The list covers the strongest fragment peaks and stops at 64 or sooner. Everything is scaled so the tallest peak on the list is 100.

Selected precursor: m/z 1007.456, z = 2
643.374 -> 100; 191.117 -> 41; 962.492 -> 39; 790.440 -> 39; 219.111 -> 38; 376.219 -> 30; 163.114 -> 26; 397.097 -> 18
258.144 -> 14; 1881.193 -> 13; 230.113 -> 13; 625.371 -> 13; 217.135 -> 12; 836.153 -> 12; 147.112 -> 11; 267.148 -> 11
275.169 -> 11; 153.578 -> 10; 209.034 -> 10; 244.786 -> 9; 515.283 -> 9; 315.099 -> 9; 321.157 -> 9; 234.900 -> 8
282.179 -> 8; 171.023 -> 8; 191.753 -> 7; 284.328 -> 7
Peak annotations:
* 643.374 = y6
* 191.117 = a2
* 962.492 = y9
* 790.440 = y7
* 219.111 = b2
* 376.219 = y3
* 258.144 = y2-NH3
* 230.113 = internal TQ
* 625.371 = y6-H2O
* 147.112 = y1
* 275.169 = y2
Top candidate: AFFDGNDDGIGDFPGLTQK (prob. 90%)
Bond coverage: 7 of 18 | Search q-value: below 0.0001 | Organism: Nitrospira moscoviensis | Measured neutral mass: 2012.897 Da | Residues the ladder does not order: A1-F2, F3-I10, G11-D12, P14-L16

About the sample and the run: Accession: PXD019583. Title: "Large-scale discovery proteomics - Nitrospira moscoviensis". The biological material was derived from Nitrospira moscoviensis. Conditions of this sample: run type: fraction series; strain: M-1; genome: NZ_CP011801.1; material: cells; medium: NOB mineral salts medium with nitrite; setting: membrane bioreactor, steady state; extract: soluble protein fraction, high pH reversed-phase fractionated; fraction: high pH fraction 8. Proteins were subjected to digestion with trypsin. The data come from Q Exactive.